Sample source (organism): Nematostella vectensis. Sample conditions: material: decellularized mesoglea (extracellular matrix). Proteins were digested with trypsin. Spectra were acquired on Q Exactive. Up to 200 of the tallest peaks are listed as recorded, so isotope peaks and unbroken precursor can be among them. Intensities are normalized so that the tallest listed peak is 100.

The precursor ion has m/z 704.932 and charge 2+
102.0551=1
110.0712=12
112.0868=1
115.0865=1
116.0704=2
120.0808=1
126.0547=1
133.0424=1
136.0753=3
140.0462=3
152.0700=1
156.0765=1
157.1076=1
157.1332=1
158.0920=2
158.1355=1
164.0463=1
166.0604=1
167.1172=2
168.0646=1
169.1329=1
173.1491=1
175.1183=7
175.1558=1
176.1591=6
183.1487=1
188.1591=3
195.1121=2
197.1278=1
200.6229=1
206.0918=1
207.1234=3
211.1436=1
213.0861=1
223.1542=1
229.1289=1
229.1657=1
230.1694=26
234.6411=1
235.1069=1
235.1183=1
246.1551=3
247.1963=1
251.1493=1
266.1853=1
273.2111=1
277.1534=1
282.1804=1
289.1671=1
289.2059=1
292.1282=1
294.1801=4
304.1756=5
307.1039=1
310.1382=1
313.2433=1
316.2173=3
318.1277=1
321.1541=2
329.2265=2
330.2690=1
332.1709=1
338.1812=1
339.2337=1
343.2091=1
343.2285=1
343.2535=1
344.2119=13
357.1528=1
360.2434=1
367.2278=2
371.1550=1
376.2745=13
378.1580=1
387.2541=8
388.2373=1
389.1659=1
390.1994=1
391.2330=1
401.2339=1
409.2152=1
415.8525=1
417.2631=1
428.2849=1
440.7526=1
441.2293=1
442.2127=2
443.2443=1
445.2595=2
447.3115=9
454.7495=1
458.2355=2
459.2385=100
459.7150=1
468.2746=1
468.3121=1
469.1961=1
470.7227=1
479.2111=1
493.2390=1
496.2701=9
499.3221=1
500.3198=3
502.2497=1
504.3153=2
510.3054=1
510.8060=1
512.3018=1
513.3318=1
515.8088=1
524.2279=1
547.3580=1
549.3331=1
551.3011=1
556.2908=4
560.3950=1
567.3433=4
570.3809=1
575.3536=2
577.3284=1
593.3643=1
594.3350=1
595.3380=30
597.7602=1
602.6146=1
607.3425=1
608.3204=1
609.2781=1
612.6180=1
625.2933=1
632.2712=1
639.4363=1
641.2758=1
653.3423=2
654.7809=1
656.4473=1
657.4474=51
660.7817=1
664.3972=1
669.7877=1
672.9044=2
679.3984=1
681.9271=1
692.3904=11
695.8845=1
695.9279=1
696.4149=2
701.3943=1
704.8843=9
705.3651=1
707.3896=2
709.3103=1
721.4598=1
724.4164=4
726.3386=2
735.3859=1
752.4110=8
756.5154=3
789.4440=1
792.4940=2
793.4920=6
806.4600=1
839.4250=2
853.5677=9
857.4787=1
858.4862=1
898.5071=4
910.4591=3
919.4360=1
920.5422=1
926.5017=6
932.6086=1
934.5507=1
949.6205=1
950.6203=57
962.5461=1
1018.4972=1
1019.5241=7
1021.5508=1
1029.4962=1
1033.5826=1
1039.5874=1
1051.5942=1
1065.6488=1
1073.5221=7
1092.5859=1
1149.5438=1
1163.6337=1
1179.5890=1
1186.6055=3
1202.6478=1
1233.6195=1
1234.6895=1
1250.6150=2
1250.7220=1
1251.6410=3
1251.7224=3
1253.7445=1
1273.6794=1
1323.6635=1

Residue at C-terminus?
Residue: lysine (K).

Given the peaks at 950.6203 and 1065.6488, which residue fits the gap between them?
Measured gap 115.0285 versus residue mass 115.0269: a match to aspartate (D).

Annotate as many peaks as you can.
y1 (376.2745) | y2 (447.3115) | y3 (560.3950) | y4 (657.4474) | y4²⁺ (329.2265) | y5 (756.5154) | y6 (853.5677) | y7 (950.6203) | y8 (1065.6488) | b1 (344.2119) | b2 (459.2385) | b3 (556.2908) | b4 (653.3423) | b5 (752.4110) | b7 (962.5461) | b8 (1033.5826) | y4-H2O (639.4363) | b2-H2O (441.2293) | b2-NH3 (442.2127) | b5-NH3 (735.3859) | a1 (316.2173) | a5 (724.4164) | a7 (934.5507) | parent-H2O²⁺ (695.9279) | parent-NH3²⁺ (696.4149) | internal PP-CO (167.1172) | internal PV-CO (169.1329) | internal PL-CO (183.1487) | internal PP (195.1121) | internal PV (197.1278) | internal PL (211.1436) | internal DP (213.0861) | internal PLA (282.1804) | internal PPV (294.1801) | internal DPP (310.1382) | internal PPVP (391.2330) | internal PPVPL (504.3153) | internal PPVPLA (575.3536) | cleaved tag (230.1694)

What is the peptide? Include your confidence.
- [TMT6plex]-NDPPVPLAK[TMT6plex] (99%)

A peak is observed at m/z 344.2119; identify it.
mz=344.2119; ion=b1; description=the first residue (N), charge 1+